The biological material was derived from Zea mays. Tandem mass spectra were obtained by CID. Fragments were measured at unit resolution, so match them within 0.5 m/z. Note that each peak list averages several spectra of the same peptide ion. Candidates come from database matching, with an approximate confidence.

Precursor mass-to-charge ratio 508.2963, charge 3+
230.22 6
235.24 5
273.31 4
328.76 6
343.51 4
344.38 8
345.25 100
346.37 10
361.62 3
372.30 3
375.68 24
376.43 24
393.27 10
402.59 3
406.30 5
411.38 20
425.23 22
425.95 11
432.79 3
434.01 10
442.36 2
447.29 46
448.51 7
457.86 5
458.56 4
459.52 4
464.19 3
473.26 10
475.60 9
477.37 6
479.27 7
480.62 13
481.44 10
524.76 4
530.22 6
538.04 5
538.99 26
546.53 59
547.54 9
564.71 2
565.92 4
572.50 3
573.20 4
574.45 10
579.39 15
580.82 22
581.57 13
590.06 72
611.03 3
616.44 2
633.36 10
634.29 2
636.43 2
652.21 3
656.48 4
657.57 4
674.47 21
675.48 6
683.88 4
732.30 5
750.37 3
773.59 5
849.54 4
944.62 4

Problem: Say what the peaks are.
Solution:
y1+ +K[TMT6plex] 376.43
y2+ +A 447.29
y3+ +V 546.53
y4+ +Q 674.47
y5+ +V 773.59
y7+ +GN 944.62
y7++ 473.26
y9++ +PH 590.06
b1+ +[TMT6plex]-D 345.25
b2+ +P 442.36
b3+ +H 579.39
b4+ +G 636.43
b5+ +N 750.37
b5++ 375.68
b6+ +V 849.54
b6++ 425.23
b8++ +QV 538.99
b9++ +A 574.45
y4-H2O+ 656.48
y3+ 13C 547.54
y4+ 13C 675.48

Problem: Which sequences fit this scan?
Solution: [TMT6plex]-DPHGNVQVAK[TMT6plex]
Estimated probability: 99%

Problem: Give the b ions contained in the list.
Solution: b1, b2, b3, b4, b5, b6, b8 and b9.

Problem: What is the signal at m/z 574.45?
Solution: The m/z 574.45 peak is b9++, meaning the first 9 residues (DPHGNVQVA), charge 2+.